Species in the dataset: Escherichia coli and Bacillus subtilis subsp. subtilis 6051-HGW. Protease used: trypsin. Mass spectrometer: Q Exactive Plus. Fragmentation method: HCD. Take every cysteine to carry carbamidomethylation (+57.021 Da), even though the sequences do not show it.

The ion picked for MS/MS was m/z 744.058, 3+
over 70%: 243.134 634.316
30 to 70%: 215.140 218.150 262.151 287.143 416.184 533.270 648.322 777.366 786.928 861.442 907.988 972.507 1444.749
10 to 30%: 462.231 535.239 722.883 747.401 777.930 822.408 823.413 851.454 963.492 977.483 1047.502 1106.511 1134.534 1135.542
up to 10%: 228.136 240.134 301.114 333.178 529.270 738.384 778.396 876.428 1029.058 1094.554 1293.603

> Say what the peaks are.
y2 = 218.15, b2 = 287.14, y3 = 333.18, b3 = 416.18, b4 = 529.27, y5 = 535.24, y6 = 648.32, y13^2 = 722.88, p-17^3 = 738.38, y7 = 777.37, y14-18^2 = 777.93, y14^2 = 786.93, y15^2 = 851.45, y8 = 876.43, y16^2 = 907.99, y17-18^2 = 963.49, y17^2 = 972.51, y9 = 977.48, y18^2 = 1029.06, y10 = 1106.51, y13 = 1444.75

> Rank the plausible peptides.
1) [Acetyl]-MIEIEKPKIETVEISDDAK (prob. 0.99)
Probable second peptide in the scan: LEHTINNLSASGENLTAAESR (3+), giving b2 = 243.13, y2 = 262.15, y4 = 462.23, y5 = 533.27, y6 = 634.32, y7 = 747.40, b7 = 822.41, y8 = 861.44, y10 = 1047.50, y11 = 1134.53